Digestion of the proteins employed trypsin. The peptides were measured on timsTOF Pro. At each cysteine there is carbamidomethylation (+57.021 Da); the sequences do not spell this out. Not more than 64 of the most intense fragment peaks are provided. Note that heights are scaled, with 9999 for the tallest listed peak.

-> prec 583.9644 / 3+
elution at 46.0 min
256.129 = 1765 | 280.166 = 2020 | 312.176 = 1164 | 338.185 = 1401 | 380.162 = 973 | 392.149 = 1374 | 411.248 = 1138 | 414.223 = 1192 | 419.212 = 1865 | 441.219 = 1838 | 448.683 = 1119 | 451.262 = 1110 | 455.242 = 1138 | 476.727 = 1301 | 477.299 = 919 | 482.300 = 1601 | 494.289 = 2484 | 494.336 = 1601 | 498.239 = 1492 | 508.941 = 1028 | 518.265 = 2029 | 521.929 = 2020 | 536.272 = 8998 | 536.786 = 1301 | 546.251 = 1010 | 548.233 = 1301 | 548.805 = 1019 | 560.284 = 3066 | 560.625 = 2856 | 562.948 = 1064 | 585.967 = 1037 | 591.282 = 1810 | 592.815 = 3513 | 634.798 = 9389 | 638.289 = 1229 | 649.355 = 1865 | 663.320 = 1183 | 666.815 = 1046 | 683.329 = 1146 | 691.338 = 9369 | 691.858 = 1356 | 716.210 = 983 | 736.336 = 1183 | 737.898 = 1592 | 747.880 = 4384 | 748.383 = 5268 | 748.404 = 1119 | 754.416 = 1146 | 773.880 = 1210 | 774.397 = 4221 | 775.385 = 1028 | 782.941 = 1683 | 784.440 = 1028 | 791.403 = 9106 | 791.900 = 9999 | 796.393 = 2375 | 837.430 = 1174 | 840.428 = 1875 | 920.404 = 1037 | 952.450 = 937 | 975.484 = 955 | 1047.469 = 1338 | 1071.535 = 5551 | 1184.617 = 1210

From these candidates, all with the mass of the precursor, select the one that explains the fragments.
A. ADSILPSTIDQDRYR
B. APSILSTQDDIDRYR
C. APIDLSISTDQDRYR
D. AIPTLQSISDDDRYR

Answer: B

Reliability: 99%
Annotation:
256.129,b3
338.185,y2
419.212,y6²⁺
476.727,y7²⁺
482.300,b5
494.289,y3
560.284,y14³⁺
591.282,y9²⁺
634.798,y10²⁺
691.338,y11²⁺
747.880,y12²⁺
748.383,y12²⁺ iso1
791.403,y13²⁺
791.900,y13²⁺ iso1
837.430,y6
952.450,y7